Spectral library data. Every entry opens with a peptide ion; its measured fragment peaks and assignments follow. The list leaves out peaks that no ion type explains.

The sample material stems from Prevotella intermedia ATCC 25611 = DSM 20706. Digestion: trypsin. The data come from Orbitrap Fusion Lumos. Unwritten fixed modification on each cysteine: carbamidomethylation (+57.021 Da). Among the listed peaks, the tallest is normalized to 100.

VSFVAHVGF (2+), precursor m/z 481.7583
110.071: 39 "immonium H"
120.080: 100 "immonium F"
159.113: 71 "a2"
166.086: 12 "y1"
169.097: 6 "b2-H2O"
181.108: 7 "AH-CO internal"
187.107: 48 "b2"
207.113: 20 "SF-CO internal"
209.103: 34 "AH internal"
209.140: 7 "HV-CO internal"
219.149: 21 "FV-CO internal"
223.108: 7 "y2"
235.108: 6 "SF internal"
237.134: 21 "HV internal"
247.145: 5 "FV internal"
294.158: 4 "HVG internal"
308.172: 55 "VAH internal"
316.165: 14 "b3-H2O"
334.177: 6 "b3"
365.192: 5 "AHVG internal"
388.710: 6 "y7 2+"
405.214: 4 "SFVA internal"
407.240: 20 "VAHV internal"
455.240: 34 "FVAH internal"
459.235: 37 "y4"
530.273: 40 "y5"
613.345: 11 "a6"
623.326: 7 "b6-H2O"
629.341: 33 "y6"
641.341: 40 "b6"
776.410: 24 "y7"
845.432: 6 "y8-H2O"
863.441: 39 "y8"
Reliability: high

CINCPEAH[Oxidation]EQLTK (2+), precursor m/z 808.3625
129.102: 9 "y1-H2O"
133.043: 17 "a1"
147.113: 6 "y1"
246.127: 91 "a2"
248.161: 11 "y2"
274.122: 31 "b2"
275.081: 11 "NC internal"
360.170: 5 "a3"
361.245: 5 "y3"
371.138: 4 "b3-NH3"
388.165: 31 "b3"
451.194: 6 "PEAH[Oxidation] internal"
489.303: 6 "y4"
534.769: 12 "y9 2+"
548.196: 9 "b4"
580.236: 6 "PEAH[Oxidation]E internal"
614.784: 5 "y10 2+"
618.345: 6 "y5"
708.294: 8 "PEAH[Oxidation]EQ internal"
754.373: 6 "y6-NH3"
771.399: 8 "y6"
842.435: 14 "y7"
971.476: 9 "y8"
1050.521: 10 "y9-H2O"
1068.531: 100 "y9"
1228.559: 22 "y10"
1325.573: 7 "y11-NH3"
1342.602: 25 "y11"
Reliability: fairly high

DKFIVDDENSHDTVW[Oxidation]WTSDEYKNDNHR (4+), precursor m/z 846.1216
110.071: 22 "immonium H"
120.080: 29 "immonium F"
136.076: 17 "immonium Y"
159.091: 28 "immonium W"
175.118: 39 "y1"
226.118: 91 "b2-H2O"
233.165: 66 "FI-CO internal"
244.129: 100 "b2"
261.159: 55 "FI internal"
312.176: 23 "y2"
373.187: 39 "b3-H2O"
391.197: 85 "b3"
426.220: 59 "y3"
473.728: 30 "y7 2+"
504.281: 34 "b4"
541.247: 20 "y4"
639.278: 24 "y10 2+"
655.291: 65 "y5"
689.802: 40 "y11 2+"
782.838: 17 "y12 2+"
874.872: 83 "y13-H2O 2+"
883.878: 25 "y13 2+"
927.046: 26 "y22 3+"
933.409: 18 "y14 2+"
946.447: 42 "y7"
960.067: 55 "y23 3+"
983.941: 18 "y15 2+"
997.768: 30 "y24 3+"
1046.791: 19 "y25 3+"
1047.125: 51 "y25 3+ isotope"
1075.489: 46 "y8"
1109.983: 22 "y17 2+"
1190.522: 35 "y9"
1277.546: 62 "y10"
1361.564: 22 "y11-NH3"
1378.591: 58 "y11"
1564.676: 27 "y12"
Reliability: fairly high